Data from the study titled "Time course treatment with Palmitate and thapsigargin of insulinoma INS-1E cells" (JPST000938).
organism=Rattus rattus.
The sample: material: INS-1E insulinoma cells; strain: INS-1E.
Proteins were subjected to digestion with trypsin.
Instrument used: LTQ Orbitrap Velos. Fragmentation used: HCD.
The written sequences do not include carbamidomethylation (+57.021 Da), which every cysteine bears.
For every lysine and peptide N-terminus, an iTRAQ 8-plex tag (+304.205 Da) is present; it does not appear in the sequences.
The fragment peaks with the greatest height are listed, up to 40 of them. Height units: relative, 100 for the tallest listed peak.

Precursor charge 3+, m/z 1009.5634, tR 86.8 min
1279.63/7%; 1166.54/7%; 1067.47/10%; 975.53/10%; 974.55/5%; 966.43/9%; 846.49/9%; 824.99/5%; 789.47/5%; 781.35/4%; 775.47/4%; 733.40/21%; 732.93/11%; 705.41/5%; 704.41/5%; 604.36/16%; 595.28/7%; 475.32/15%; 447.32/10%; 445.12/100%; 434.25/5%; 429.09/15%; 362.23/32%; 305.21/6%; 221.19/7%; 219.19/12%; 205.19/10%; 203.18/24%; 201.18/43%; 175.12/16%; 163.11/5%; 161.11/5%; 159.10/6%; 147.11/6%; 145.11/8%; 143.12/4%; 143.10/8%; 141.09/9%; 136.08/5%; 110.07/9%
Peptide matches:
1) GIEELEKGIAVIVTGQGEQYER, probable, 90%
PTMs: only the fixed ones; Theoretical neutral mass: 3025.6545 Da; Mass error: +4.6 ppm; Matched intensity: 43%; Cleavages seen: 17 of 21; Protein: Spastin (Spast, B2RYN7); Residues: 149-170; Order taken from the database: G15-Q16, G17-E18, Q19-E21
Assigned peaks: 136.08 imm(Y) | 175.12 y1 | 305.21 whole tag | 362.23 b1 | 447.32 a2 | 475.32 b2 | 595.28 y4 | 604.36 b3 | 704.41 b7^2 | 705.41 a4 | 732.93 b8^2 | 733.40 b4 | 781.35 y6 | 789.47 b9^2 | 824.99 b10^2 | 846.49 b5 | 966.43 y8 | 975.53 b6 | 1067.47 y9 | 1166.54 y10 | 1279.63 y11